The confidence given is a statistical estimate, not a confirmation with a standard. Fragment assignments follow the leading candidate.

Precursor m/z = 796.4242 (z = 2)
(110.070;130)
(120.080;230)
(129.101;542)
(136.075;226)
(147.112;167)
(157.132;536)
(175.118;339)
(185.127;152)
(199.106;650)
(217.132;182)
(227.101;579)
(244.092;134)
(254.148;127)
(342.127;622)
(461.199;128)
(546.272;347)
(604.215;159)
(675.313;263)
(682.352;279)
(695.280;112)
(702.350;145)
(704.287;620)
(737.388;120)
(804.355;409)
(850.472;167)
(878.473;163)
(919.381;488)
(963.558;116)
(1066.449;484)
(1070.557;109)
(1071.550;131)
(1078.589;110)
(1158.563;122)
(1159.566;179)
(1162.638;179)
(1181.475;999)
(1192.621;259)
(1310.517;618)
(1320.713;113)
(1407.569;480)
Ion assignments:
136.075 → immonium Y
175.118 → y(1)
254.148 → b(3)-H2O
737.388 → y(6)
850.472 → y(7)
963.558 → y(8)
1078.589 → y(9)
1192.621 → y(10)
First choice: GTIQNDILKEYAAR - fairly confident, 90%
Modified residues: none; Elemental formula: C69H114N20O23; Order taken from the database: G1-Q4, K9-A13
Probable co-eluting peptide: ALPEDFDEEGWQR [z=2] - b(2) 185.127, y(4) 546.272, y(5) 675.313, y(6) 804.355, y(7) 919.381, y(8) 1066.449, y(9) 1181.475, y(10) 1310.517, y(11) 1407.569

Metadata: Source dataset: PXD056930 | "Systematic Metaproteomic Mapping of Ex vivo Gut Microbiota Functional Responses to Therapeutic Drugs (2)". Protease used: trypsin. Mass spectrometer: Orbitrap Exploris 480. Fragmentation method: HCD.